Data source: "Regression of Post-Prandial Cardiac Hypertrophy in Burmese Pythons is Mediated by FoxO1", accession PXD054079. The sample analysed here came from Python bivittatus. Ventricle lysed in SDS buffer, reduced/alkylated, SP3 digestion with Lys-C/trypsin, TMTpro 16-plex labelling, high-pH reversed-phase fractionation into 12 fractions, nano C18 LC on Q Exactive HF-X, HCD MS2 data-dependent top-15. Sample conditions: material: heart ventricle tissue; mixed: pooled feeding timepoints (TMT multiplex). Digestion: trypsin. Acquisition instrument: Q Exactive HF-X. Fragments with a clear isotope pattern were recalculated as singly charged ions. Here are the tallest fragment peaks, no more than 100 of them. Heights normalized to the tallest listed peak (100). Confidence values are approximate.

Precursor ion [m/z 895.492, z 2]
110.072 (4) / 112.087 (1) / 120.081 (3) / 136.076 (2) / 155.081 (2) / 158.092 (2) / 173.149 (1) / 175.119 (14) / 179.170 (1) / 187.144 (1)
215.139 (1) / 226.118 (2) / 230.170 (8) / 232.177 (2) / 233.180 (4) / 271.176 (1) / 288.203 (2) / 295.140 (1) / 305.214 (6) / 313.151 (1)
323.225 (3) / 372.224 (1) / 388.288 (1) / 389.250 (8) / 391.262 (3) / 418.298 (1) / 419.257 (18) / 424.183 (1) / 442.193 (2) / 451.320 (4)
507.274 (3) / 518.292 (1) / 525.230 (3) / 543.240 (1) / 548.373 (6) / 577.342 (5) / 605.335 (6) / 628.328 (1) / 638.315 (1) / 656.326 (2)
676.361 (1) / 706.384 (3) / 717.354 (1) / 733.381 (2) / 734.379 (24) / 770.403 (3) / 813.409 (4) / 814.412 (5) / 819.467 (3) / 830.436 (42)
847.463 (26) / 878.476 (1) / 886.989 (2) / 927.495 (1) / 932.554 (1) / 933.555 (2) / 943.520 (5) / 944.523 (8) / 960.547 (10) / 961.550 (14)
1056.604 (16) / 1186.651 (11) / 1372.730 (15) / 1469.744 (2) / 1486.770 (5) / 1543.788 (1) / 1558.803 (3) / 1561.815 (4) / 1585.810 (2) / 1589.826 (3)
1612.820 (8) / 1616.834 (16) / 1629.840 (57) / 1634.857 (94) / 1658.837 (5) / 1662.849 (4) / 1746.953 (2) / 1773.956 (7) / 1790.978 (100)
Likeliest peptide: (tmtpro)-NWELLPGASETLR
How sure: 99%
PTMs: a TMTpro tag on the N-terminus | Molecular formula: C74[13C]7H129N19[15N]2O24 | Calculated monoisotopic mass: 1788.9695 Da | Matched intensity: 34% | Backbone bonds with an ion: 11 of 12 | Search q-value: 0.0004 | From protein: Haloacid dehalogenase-like hydrolase domain-containing protein 3 (HDHD3, A0A9F2RCE1) | Organism: Python bivittatus | Order not fixed by the main ion series: A8-S9
Fragment assignments: y1 +R = 175.12 | y2 +L = 288.20 | y3 +T = 389.25 | y4 +E = 518.29 | y6 +AS = 676.36 | y7 +G = 733.38 | y8 +P = 830.44 | y9 +L = 943.52 | y10 +L = 1056.60 | b1 +(tmtpro)-N = 419.26 | b2 +W = 605.34 | b3 +E = 734.38 | b4 +L = 847.46 | b5 +L = 960.55 | y1-NH3 = 158.09 | y2-NH3 = 271.18 | y3-NH3 = 372.22 | y8-NH3 = 813.41 | b3-NH3 = 717.35 | a1 = 391.26 | a2 = 577.34 | a3 = 706.38 | a4 = 819.47 | a5 = 932.55 | PGA internal = 226.12 | PGAS internal = 313.15 | PGASE internal = 442.19 | PGASET internal = 543.24 | imm R-NH3 = 112.09 | tag ion = 305.21 | a5 isotope = 933.56